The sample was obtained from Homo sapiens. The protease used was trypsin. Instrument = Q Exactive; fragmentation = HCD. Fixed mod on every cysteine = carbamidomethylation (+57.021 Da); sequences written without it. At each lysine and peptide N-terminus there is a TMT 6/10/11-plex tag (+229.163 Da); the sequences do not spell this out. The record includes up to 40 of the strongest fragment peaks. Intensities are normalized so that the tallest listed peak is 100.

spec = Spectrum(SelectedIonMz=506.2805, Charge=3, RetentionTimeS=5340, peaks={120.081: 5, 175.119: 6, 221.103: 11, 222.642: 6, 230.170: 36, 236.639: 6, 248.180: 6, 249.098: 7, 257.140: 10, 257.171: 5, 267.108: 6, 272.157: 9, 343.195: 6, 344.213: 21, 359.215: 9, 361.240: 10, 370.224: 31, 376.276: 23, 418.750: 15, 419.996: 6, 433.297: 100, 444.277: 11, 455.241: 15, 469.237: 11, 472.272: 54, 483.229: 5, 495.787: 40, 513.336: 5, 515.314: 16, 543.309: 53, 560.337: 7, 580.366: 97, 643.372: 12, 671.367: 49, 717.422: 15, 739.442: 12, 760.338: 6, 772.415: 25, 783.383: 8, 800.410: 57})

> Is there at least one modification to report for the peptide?
No.

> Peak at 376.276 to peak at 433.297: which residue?
Observed difference: 57.021. Matching residue: glycine (G). Residue mass: 57.021.

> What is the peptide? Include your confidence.
NQAQEHFGK
Posterior probability: 0.99

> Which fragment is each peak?
120.081 (imm. F); 230.170 (whole tag); 249.098 (int. EH-H2O); 267.108 (int. EH); 344.213 (b_1); 359.215 (y_4^2+); 376.276 (y_1); 433.297 (y_2); 444.277 (a_2); 455.241 (b_2-NH3); 469.237 (b_6^2+); 472.272 (b_2); 515.314 (a_3); 543.309 (b_3); 580.366 (y_3); 643.372 (a_4); 671.367 (b_4); 717.422 (y_4); 772.415 (a_5); 783.383 (b_5-NH3); 800.410 (b_5)

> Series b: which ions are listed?
b1, b2, b3, b4, b5 and b6.